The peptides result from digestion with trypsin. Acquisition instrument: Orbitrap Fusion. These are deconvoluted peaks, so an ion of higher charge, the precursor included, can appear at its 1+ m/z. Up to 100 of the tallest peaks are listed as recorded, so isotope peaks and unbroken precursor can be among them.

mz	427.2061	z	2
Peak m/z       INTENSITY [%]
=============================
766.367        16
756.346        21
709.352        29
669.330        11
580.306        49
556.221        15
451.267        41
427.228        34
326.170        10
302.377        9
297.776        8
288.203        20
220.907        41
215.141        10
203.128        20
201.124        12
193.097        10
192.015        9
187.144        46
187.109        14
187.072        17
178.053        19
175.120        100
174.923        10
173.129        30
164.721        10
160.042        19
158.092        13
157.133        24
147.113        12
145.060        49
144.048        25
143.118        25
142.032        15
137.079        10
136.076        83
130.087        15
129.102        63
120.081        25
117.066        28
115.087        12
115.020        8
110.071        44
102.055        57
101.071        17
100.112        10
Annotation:
m/z 102.055: immonium E
m/z 117.066: a2
m/z 136.076: immonium Y
m/z 137.079: immonium Y+i
m/z 145.060: b2
m/z 158.092: y1-17
m/z 175.120: y1
m/z 288.203: y2
m/z 451.267: y3
m/z 580.306: y4
m/z 709.352: y5
m/z 766.367: y6
Match: SGEEYLR
Confidence: firm, 99%
Modifications: none
Formula: C36H56N10O14
Monoisotopic mass: 852.3977 Da
Error: -0.1 ppm
Backbone bonds with an ion: 6 of 6
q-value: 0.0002
Measured neutral mass: 852.398 Da
Stretches of unproven order: none